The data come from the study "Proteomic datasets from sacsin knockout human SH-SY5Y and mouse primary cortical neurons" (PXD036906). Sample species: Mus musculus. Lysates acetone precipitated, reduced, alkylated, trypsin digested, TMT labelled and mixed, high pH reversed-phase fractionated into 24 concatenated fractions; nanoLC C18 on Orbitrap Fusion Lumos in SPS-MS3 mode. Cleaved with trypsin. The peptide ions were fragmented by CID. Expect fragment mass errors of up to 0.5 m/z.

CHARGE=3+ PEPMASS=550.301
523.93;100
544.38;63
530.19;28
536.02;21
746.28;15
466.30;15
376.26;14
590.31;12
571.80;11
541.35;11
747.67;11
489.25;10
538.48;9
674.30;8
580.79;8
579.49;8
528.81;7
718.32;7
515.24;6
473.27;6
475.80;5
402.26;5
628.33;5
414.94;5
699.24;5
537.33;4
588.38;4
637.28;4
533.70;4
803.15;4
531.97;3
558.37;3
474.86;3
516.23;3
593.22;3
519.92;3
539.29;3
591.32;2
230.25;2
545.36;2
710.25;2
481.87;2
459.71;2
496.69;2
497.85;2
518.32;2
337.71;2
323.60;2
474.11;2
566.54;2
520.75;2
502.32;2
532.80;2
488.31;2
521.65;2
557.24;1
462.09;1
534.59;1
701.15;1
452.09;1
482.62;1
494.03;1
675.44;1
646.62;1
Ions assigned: y1 +K[+229.1629] (376.26), y2 +L (489.25), y3 +T (590.31), y4 +Q (718.32), b2 +[+229.1629]-C[+57.0215]F (537.33), b3 +H (674.30), b4 +E (803.15), b4++ (402.26), b5++ +Q (466.30), b6++ +Q (530.19), b7++ +T (580.79), b8++ +L (637.28), b7-H2O++ (571.80), p-H2O+++ (544.38), y3 M+1 (591.32), b3 M+1 (675.44)
Rank 1: [+229.1629]-C[+57.0215]FHEQQTLK[+229.1629], near certain, 99%
Molecular formula: C67[13C]8H119N17[15N]2O20S
Theoretical neutral mass: 1647.8809 Da
Intensity explained: 41%
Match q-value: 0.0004
Protein: Selenocysteine lyase (Scly, Q9JLI6)
Protein positions: 101-109
Observed mass: 1647.881 Da
Order not shown by the fragments: C1-F2